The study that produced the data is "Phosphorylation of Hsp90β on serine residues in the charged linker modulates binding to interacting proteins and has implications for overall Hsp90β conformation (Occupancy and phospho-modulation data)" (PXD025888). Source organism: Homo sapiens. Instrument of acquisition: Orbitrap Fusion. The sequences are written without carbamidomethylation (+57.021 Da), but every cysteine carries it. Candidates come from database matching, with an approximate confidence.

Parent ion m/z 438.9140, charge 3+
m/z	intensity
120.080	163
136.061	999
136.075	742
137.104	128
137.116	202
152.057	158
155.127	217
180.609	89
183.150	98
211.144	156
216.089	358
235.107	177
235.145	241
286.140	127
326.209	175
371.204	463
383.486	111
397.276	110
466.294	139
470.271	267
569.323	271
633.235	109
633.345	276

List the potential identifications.
K[Label:13C(6)15N(2)]FLDGIYVSEK[Label:13C(6)15N(2)]
Assignment confidence: 99%

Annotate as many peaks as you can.
155.13 y1 | 371.20 y3 | 470.27 y4 | 633.35 y5 | 397.28 b3 | 569.32 b5 | 137.12 y1-18 | 286.14 int(LDG) | 120.08 immonium F | 136.08 immonium Y

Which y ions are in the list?
y1, y3, y4 and y5.

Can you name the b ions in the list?
b3 and b5.

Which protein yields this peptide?
Large ribosomal subunit protein uL6 (RPL9, P32969), residues 174 to 184.

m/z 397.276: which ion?
The m/z 397.276 peak is b3, meaning the first 3 residues (KFL), charge 1+.